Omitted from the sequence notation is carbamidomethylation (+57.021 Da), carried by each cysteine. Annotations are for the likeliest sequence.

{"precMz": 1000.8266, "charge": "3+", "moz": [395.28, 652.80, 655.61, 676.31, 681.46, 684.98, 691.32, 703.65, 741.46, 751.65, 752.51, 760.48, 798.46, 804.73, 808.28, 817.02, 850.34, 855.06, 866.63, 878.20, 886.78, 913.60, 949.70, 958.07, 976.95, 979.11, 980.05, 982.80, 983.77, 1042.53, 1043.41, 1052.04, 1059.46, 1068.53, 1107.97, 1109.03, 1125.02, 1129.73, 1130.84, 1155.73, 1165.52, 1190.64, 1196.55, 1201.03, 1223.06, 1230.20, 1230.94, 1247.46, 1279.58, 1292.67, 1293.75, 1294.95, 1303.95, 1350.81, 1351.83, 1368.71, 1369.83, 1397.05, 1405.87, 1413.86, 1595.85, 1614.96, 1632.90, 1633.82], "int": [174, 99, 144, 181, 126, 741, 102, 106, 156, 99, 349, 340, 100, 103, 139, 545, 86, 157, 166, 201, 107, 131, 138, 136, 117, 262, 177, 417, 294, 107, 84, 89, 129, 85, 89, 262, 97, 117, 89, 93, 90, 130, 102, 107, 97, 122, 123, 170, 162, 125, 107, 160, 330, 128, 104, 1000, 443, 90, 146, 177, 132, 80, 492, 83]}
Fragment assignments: 395.28 = y_3 +GYR; 752.51 = y_6 +PFL; 866.63 = y_7 +N; 1368.71 = y_11; 684.98 = y_11++; 741.46 = y_12++ +L; 1595.85 = y_13 +N; 798.46 = y_13++; 855.06 = y_14++ +L; 1223.06 = y_20++; 1279.58 = y_22++ +GG; 1042.53 = b_10; 1129.73 = b_11 +S; 1292.67 = b_12 +Y; 1405.87 = b_13 +L; 703.65 = b_13++; 760.48 = b_14++ +N; 1632.90 = b_15 +L; 817.02 = b_15++; 1125.02 = b_20++; 1247.46 = b_22++ +PF; 1303.95 = b_23++ +L; 1413.86 = b_25++ +GY; 751.65 = b_14-H2O++; 1614.96 = b_15-H2O; 1294.95 = b_23-H2O++; 1043.41 = b_10 13C; 1130.84 = b_11 13C; 1293.75 = b_12 13C; 1369.83 = y_11 13C; 1633.82 = b_15 13C
Call: TLDIGGDKELSYLNLPEEM(+15.99)NPFLGYR (confident)
Modified residues: oxidation on M19; Elemental formula: C134H206N32O44S; Monoisotopic mass: 2999.4586 Da; Backbone bonds with an ion: 13 of 25; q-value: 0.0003; Observed mass: 2999.458 Da; Residues whose order the peaks leave open: T1-I4, D7-L10, P16-M19, P21-F22, G24-Y25

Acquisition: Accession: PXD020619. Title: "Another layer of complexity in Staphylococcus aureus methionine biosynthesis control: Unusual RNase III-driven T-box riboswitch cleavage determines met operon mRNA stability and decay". In terms of species, the sample is from Staphylococcus aureus subsp. aureus str. Newman. Sample conditions: strain: Newman; material: cells; medium: chemically defined medium without methionine; treatment: methionine addition after methionine deprivation; dose: 10 mM methionine. Protease: trypsin. MS2 resolution: low (0.5 m/z tolerance).